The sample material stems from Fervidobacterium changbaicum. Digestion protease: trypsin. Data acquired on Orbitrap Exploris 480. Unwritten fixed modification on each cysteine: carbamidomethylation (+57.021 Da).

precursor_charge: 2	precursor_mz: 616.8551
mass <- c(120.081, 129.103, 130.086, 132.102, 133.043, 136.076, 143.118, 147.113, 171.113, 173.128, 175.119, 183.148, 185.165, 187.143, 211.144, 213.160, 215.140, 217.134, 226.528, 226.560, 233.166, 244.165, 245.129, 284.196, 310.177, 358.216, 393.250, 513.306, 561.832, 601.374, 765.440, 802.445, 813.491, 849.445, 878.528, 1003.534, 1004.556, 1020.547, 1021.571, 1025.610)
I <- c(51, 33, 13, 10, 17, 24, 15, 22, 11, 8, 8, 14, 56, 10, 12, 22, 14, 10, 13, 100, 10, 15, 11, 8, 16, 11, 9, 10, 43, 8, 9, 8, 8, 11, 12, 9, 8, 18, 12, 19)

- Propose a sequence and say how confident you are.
  VIFASNPLFPK
Probability correct: 0.98

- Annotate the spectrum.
  120.081,Imm-F
129.103,y1-H2O+
130.086,y1-NH3+
147.113,y1+
185.165,a2+
213.160,b2+
244.165,y2+
601.374,y5+
802.445,y7+
1003.534,y9-NH3+
1020.547,y9+

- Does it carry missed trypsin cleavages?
  It has none.

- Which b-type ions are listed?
  b2.

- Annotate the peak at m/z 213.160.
  The signal at m/z 213.160 corresponds to b2+, namely the first 2 residues (VI), charge 1+.